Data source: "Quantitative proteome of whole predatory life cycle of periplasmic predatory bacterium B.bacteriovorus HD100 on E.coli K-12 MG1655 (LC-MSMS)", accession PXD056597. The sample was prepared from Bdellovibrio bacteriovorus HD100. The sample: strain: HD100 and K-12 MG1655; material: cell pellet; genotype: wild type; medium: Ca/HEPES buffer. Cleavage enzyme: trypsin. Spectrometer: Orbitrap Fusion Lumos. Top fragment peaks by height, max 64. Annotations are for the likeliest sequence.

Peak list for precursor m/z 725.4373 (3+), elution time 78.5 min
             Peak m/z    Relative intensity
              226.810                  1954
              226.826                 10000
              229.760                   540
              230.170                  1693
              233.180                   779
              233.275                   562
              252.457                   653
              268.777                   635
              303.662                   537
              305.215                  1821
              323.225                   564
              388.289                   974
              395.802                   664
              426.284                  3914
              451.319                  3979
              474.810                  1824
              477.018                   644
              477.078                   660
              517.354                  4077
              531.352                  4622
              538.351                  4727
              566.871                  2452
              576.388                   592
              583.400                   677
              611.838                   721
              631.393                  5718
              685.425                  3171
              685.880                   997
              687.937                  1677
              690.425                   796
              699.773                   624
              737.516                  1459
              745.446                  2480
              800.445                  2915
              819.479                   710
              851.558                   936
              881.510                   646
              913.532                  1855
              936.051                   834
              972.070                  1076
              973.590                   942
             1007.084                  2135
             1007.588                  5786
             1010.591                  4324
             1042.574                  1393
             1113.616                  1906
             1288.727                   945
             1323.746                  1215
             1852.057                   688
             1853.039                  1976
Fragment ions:
m/z 305.22: intact tag
m/z 426.28: b2(2+)
m/z 451.32: y1
m/z 474.81: b3(2+)
m/z 531.35: b4(2+)
m/z 538.35: y2
m/z 566.87: b5(2+)
m/z 631.39: b6(2+)
m/z 685.43: y3
m/z 687.94: b7(2+)
m/z 737.52: b1
m/z 745.45: b8(2+)
m/z 800.45: y4
m/z 851.56: b2
m/z 913.53: y5
m/z 1042.57: y6
m/z 1113.62: y7
m/z 1323.75: y9
Candidates, best first:
- [TMTpro]-K[TMTpro]NPLAELDFSK[TMTpro] (confidence 0.99)
Modified residues: a TMTpro tag on the N-terminus, a TMTpro tag on K1 and a TMTpro tag on K11
Chemical formula: C81[13C]21H167N17[15N]6O27
Explained intensity: 49%
Bond coverage: 10 of 10
From protein: PLD phosphodiesterase domain-containing protein (Bd1257, Q6MNJ6)
Residues: 335-345
Protein's organism: Bdellovibrio bacteriovorus
Measured neutral mass: 2173.290 Da